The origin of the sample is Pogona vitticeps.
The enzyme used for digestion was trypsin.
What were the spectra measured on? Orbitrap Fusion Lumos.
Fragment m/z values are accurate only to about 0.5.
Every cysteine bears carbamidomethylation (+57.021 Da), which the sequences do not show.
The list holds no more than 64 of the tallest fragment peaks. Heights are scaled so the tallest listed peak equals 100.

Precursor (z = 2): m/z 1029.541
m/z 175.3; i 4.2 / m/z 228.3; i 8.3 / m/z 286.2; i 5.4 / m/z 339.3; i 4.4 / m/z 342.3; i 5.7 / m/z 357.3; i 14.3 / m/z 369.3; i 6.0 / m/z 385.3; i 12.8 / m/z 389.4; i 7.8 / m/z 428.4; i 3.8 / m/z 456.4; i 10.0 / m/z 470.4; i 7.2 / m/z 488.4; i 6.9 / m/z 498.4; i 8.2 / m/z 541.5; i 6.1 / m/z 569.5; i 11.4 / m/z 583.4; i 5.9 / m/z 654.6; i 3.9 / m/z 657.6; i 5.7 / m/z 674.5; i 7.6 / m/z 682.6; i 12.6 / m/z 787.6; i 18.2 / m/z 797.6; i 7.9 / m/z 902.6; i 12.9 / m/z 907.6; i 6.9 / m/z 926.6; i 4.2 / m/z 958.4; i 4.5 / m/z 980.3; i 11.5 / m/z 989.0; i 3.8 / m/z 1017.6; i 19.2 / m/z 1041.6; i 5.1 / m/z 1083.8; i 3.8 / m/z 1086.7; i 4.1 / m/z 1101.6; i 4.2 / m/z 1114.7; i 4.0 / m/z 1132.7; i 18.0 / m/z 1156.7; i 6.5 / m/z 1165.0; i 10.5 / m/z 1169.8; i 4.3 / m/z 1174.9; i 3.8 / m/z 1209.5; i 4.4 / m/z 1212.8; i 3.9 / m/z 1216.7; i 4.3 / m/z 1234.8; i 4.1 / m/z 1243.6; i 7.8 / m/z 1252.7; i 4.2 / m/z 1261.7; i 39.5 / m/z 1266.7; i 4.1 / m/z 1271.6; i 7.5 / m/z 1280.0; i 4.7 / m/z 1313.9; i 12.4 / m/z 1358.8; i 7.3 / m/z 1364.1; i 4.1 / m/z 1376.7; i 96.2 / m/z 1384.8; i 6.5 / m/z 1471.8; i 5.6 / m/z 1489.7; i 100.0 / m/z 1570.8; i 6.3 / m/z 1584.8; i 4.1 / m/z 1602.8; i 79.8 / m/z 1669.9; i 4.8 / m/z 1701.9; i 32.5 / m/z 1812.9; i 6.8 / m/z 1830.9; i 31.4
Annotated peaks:
- y1 +R, 175.3
- y3 +TL, 389.4
- y4 +V, 488.4
- y5 +W, 674.5
- y6 +L, 787.6
- y7 +D, 902.6
- y8 +D, 1017.6
- y9 +D, 1132.7
- y10 +E, 1261.7
- y11 +D, 1376.7
- y12 +L, 1489.7
- y13 +L, 1602.8
- y14 +V, 1701.9
- y15 +E, 1830.9
- y16²⁺ +K, 980.3
- b2 +VK, 228.3
- b3 +E, 357.3
- b4 +V, 456.4
- b5 +L, 569.5
- b6 +L, 682.6
- b7 +D, 797.6
- b8 +E, 926.6
- b9 +D, 1041.6
- b10 +D, 1156.7
- b11 +D, 1271.6
- b12 +L, 1384.8
- b13 +W, 1570.8
- b14 +V, 1669.9
- y4-H2O, 470.4
- y9-H2O, 1114.7
- y11-H2O, 1358.8
- y12-H2O, 1471.8
- y13-H2O, 1584.8
- b3-H2O, 339.3
- a4, 428.4
- a5, 541.5
- a6, 654.6
ID: VKEVLLDEDDDLWVTLR (confidence 0.99)
Modified residues: none
Elemental formula: C92H148N22O31
Species: Pogona vitticeps